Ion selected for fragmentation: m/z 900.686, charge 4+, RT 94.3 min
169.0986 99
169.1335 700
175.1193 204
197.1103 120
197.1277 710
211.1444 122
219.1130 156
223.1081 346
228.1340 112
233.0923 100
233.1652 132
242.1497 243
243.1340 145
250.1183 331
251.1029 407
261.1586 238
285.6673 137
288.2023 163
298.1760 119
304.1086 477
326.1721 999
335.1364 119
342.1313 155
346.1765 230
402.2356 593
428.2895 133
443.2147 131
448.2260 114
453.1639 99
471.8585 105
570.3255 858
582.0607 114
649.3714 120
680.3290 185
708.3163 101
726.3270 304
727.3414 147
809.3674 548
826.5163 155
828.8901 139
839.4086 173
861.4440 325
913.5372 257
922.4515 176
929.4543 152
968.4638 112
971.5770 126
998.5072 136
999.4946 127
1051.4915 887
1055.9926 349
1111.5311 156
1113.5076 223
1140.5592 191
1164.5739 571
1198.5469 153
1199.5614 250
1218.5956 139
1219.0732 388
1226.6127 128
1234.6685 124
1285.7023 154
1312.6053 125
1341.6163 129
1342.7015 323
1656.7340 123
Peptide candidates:
1. PVEPEQELEIPVEPEDISEVDLDHPDLFQNK (0.90)
Backbone bonds with an ion: 14 of 30
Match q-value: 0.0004
From protein: Secretogranin-2 (SCG2, P20616)
Location: 374-404
Protein's organism: Bos taurus
Precursor neutral mass: 3598.715 Da
Interpreted peaks: b3 326.17, b9 1051.49, b2 197.13, a2 169.13, b10 1164.57, b7 809.37, y18^2 1055.99, y7 861.44, b12-18 1342.70, internal PEQELE 726.33, y2 261.16, b6 680.33, b8 922.45, y19-18^2 1111.53, internal PED 342.13, internal EL 243.13, y21^2 1218.60, y14^2 828.89, y8 998.51, internal VDLD 443.21, y10 1226.61, internal IP 211.14, y5 649.37, a3 298.18

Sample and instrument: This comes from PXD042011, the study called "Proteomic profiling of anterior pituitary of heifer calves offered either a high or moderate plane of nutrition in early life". Sample species: Bos taurus. Sample conditions: material: anterior pituitary; time: 21 weeks of age. The proteins had been digested by trypsin. Spectra from Q Exactive HF, fragmentation method HCD.